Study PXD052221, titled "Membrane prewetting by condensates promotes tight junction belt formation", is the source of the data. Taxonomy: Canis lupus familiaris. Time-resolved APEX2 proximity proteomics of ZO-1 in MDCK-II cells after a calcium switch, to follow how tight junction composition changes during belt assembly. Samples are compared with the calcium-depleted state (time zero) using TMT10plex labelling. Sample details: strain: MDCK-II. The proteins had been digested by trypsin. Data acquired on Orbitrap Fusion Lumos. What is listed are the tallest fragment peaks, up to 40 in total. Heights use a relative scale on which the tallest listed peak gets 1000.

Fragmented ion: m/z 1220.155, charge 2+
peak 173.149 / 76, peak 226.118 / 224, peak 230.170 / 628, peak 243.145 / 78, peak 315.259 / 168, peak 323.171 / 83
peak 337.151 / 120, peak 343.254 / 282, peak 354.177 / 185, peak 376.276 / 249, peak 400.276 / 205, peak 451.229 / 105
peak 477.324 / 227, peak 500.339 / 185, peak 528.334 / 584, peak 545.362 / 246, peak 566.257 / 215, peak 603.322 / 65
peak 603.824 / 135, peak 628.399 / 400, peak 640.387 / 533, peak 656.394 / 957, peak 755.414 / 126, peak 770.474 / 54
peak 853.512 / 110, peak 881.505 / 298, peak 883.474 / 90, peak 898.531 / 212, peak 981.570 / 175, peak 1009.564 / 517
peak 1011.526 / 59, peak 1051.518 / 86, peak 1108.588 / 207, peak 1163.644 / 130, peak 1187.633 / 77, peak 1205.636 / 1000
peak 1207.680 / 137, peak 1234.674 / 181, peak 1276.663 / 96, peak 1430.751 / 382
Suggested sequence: (tmt)-IGQQPQQPGAPPQQDYTK(tmt)
ID confidence: 99%
Other candidates: none in contention
Mods: a TMT 6/10/11-plex tag on the N-terminus and a TMT 6/10/11-plex tag on K18
Protein's organism: Canis lupus
Precursor neutral mass: 2438.295 Da
Fragment ions:
int. QP	226.118
whole tag	230.170
a1	315.259
int. PPQ	323.171
b1	343.254
int. QQP	354.177
y1	376.276
b2	400.276
int. PQQP	451.229
y2	477.324
a3	500.339
b3	528.334
int. PPQQD	566.257
a4	628.399
y3	640.387
b4	656.394
y4	755.414
a6	853.512
b6	881.505
y5	883.474
a7	981.570
b7	1009.564
y6	1011.526
y7	1108.588
b9	1163.644
y8-H2O	1187.633
y8	1205.636
b10	1234.674
y9	1276.663
y11	1430.751